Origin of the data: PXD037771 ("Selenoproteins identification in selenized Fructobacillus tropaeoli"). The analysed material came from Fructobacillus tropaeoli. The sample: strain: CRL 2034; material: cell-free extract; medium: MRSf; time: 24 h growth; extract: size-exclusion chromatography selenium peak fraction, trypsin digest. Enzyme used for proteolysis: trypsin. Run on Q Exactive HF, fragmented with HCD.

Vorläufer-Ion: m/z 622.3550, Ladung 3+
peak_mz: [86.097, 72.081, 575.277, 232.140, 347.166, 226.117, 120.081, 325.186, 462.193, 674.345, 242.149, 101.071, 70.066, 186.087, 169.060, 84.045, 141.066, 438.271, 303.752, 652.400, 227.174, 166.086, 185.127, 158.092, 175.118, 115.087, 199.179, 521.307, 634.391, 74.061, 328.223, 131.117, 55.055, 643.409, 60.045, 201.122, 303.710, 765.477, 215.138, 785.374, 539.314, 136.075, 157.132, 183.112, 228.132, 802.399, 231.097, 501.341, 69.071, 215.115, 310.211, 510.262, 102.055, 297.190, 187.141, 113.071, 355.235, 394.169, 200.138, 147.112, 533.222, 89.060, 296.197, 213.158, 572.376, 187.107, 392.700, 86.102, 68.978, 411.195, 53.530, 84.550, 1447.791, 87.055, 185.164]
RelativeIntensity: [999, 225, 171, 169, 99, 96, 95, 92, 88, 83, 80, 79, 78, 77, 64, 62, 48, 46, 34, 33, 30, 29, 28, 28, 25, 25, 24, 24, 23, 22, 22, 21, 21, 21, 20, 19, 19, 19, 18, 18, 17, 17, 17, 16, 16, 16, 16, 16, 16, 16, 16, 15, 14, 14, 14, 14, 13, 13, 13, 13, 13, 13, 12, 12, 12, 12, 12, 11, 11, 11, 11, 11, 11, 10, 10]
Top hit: ANPQVLTLLLQVLDDGR (confidence 99%)
Molecular formula: C82H141N23O26
Calculated monoisotopic mass: 1864.0418 Da
Precursor mass error: +0.7 ppm
Share of listed intensity explained: 80%
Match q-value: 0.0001
Source protein: ATP-binding subunit ClpA (ClpA) (FTRO_0080070, A0A3F3H4L1)
Species: Fructobacillus tropaeoli
Observed mass: 1864.043 Da
Residues whose order the peaks leave open: A1-N2, P3-Q4, L6-L10
Peak identities: 70.066: imm(P) | 72.081: imm(V) | 74.061: imm(T) | 84.045: imm(Q-NH3) | 86.097: imm(L/I) | 87.055: imm(N) | 101.071: imm(Q) | 158.092: a2 | 169.060: b2-NH3 | 175.118: y1 | 185.164: int. VL-CO | 186.087: b2 | 199.179: int. LL-CO | 200.138: int. QV-CO | 213.158: int. VL | 215.115: y2-NH3 | 215.138: int. LT | 226.117: int. PQ | 227.174: int. LL | 228.132: int. QV | 232.140: y2 | 242.149: int. LQ | 310.211: int. LTL-H2O | 325.186: int. PQV | 328.223: int. LTL | 347.166: y3 | 355.235: int. LLQ | 392.700: y7-H2O++ | 394.169: b4-NH3 | 411.195: b4 | 438.271: int. PQVL | 462.193: y4 | 510.262: b5 | 539.314: int. PQVLT | 575.277: y5 | 652.400: int. PQVLTL | 674.345: y6 | 785.374: y7-NH3 | 802.399: y7